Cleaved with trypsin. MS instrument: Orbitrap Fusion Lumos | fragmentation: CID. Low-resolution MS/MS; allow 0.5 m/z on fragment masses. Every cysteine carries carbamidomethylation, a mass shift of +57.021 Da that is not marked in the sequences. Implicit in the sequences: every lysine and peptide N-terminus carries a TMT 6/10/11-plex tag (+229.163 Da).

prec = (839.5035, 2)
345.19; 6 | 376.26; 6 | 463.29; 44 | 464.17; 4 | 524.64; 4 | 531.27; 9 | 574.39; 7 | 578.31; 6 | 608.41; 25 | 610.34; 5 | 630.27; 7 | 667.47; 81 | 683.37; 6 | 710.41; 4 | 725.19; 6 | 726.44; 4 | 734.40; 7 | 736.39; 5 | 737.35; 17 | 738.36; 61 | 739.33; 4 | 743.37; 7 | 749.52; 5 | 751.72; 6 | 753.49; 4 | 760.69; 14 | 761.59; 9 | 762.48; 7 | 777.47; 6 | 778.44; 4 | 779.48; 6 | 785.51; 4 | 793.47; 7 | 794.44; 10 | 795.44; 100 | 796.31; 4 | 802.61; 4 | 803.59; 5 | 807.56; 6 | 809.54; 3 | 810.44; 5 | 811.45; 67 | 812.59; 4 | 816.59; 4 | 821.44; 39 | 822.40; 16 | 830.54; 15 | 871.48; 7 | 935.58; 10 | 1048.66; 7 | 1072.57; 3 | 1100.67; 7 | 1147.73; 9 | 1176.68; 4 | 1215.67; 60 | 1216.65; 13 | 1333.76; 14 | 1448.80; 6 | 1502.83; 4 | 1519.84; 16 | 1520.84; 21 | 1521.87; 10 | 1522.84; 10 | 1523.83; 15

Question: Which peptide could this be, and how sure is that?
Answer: DGEVIKDSK
Probability correct: 0.99

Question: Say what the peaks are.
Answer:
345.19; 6 b1 | 376.26; 6 y1 | 463.29; 44 y2 | 464.17; 4 y2 M+1 | 524.64; 4 n/a | 531.27; 9 b3 | 574.39; 7 y6(2+) | 578.31; 6 y3 | 608.41; 25 b7(2+) | 610.34; 5 n/a | 630.27; 7 b4 | 667.47; 81 y8(2+) | 683.37; 6 n/a | 710.41; 4 n/a | 725.19; 6 n/a | 726.44; 4 n/a | 734.40; 7 n/a | 736.39; 5 n/a | 737.35; 17 n/a | 738.36; 61 n/a | 739.33; 4 n/a | 743.37; 7 b5 | 749.52; 5 n/a | 751.72; 6 n/a | 753.49; 4 n/a | 760.69; 14 n/a | 761.59; 9 n/a | 762.48; 7 n/a | 777.47; 6 n/a | 778.44; 4 n/a | 779.48; 6 n/a | 785.51; 4 n/a | 793.47; 7 n/a | 794.44; 10 n/a | 795.44; 100 n/a | 796.31; 4 n/a | 802.61; 4 n/a | 803.59; 5 n/a | 807.56; 6 n/a | 809.54; 3 n/a | 810.44; 5 n/a | 811.45; 67 n/a | 812.59; 4 n/a | 816.59; 4 n/a | 821.44; 39 n/a | 822.40; 16 n/a | 830.54; 15 parent-18(2+) | 871.48; 7 n/a | 935.58; 10 y4 | 1048.66; 7 y5 | 1072.57; 3 n/a | 1100.67; 7 b6 | 1147.73; 9 y6 | 1176.68; 4 n/a | 1215.67; 60 b7 | 1216.65; 13 b7 M+1 | 1333.76; 14 y8 | 1448.80; 6 n/a | 1502.83; 4 n/a | 1519.84; 16 n/a | 1520.84; 21 n/a | 1521.87; 10 n/a | 1522.84; 10 n/a | 1523.83; 15 n/a

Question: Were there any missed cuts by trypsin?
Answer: Yes, 1; the enzyme did not cut after K6.

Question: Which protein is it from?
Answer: Glial fibrillary acidic protein (Gfap, P03995), residues 414 to 422.